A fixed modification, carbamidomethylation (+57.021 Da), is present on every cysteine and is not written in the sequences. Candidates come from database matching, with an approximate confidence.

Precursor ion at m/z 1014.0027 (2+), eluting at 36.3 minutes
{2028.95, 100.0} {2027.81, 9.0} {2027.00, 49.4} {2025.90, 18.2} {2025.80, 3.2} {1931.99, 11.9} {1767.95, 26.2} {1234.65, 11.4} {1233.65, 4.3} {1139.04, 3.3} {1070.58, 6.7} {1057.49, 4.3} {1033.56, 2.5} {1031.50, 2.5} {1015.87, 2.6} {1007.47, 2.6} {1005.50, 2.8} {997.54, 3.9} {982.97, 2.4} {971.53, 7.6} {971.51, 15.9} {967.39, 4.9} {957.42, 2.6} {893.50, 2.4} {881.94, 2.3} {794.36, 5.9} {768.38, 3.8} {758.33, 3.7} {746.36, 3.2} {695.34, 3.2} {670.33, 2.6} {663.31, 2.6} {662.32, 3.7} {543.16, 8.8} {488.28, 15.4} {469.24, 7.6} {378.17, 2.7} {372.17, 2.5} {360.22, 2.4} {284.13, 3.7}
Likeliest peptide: YTVEDSVYVSPEAVGAGVGK
Probability correct: 0.90
Mods: none
Chemical formula: C90H139N21O32
Theoretical neutral mass: 2025.9895 Da
Bonds covered: 6 of 19
Protein: Phosphinothricin N-acetyltransferase (CCNA_00984, A0A0H3C6W1)
Position in protein: 81-100
Protein's organism: Caulobacter vibrioides
Ions assigned:
360.22 y4
488.28 y6
794.36 b7
881.94 y18(2+)
957.42 b8
971.51 y11
1070.58 y12
1233.65 y13
2027.00 prec

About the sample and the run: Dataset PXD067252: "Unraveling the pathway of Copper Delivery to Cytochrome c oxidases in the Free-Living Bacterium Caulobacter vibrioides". The sample is from Caulobacter vibrioides NA1000. Digested with trypsin. Instrument | timsTOF Pro.